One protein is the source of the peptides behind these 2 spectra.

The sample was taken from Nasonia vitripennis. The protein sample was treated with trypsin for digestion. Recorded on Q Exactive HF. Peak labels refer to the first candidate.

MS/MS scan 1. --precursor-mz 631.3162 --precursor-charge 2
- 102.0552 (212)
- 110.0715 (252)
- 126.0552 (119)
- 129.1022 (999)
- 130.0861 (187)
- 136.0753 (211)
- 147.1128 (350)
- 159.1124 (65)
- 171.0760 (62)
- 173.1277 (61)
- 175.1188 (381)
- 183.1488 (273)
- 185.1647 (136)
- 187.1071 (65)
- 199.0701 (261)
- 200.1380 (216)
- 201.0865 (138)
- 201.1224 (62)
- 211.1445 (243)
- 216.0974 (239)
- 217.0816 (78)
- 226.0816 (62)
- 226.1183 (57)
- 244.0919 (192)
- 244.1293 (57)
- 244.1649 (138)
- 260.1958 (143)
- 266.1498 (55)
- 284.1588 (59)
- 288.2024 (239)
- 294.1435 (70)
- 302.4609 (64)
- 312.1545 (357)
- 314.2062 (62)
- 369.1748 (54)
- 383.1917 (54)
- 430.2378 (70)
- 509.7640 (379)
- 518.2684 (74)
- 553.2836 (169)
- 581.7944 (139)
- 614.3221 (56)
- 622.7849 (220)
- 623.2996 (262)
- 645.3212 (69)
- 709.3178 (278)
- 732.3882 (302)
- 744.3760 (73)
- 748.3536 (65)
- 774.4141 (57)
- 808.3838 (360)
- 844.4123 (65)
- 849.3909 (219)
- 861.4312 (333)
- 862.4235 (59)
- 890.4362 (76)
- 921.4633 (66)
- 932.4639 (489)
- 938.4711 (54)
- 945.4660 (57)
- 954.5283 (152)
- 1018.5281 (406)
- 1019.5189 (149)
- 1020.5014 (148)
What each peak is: 147.1128 y1, 260.1958 y2, 732.3882 y6, 861.4312 y7, 932.4639 y8, 217.0816 b2, 129.1022 y1-H2O, 130.0861 y1-NH3, 199.0701 b2-H2O, 312.1545 b3-H2O, 383.1917 b4-H2O, 102.0552 a1
Ranked matches:
1. ESIAENQETIK (99%)

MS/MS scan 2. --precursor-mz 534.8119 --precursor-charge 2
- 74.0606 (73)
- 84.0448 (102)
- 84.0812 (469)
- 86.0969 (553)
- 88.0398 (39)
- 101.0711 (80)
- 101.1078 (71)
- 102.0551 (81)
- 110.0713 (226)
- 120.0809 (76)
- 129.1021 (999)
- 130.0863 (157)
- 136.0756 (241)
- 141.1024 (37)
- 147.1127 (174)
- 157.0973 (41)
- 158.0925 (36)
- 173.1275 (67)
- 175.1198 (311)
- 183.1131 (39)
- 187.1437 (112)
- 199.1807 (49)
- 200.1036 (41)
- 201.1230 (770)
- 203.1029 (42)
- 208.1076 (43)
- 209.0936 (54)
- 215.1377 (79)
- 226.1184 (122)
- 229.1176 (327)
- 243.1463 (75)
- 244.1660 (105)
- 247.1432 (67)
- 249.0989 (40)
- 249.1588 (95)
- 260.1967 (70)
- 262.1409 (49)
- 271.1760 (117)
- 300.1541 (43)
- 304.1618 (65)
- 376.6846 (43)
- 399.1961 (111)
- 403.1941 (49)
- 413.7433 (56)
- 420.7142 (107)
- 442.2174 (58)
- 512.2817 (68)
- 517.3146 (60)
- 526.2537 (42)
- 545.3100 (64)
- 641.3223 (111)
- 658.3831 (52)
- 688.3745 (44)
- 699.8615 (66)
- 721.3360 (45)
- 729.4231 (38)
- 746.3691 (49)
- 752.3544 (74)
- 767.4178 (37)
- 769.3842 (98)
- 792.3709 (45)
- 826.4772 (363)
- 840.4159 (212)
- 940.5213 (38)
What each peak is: 175.1198 y1, 545.3100 y5, 658.3831 y6, 729.4231 y7, 826.4772 y8, 413.7433 y8²⁺, 940.5213 y9, 243.1463 b2, 158.0925 y1-NH3, 226.1184 b2-NH3, 101.1078 a1, 84.0812 immonium K-NH3, 86.0969 immonium L/I, 88.0398 immonium D
Ranked matches:
1. KNPALAAIDR (99%)
Likely interfering peptide: DLAQEIHDK (2+, m/z 534.77): 147.1127 y1, 229.1176 b2, 262.1409 y2, 300.1541 b3, 399.1961 y3, 512.2817 y4, 641.3223 y5, 769.3842 y6, 840.4159 y7

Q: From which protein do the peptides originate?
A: Transforming acidic coiled-coil-containing protein C-terminal domain-containing protein (100114802, A0A7M7LSB7).

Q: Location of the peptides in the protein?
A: KNPALAAIDR (824-833), ESIAENQETIK (1014-1024).

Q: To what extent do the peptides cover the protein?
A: 2% of the protein: 21 of 1102 residues.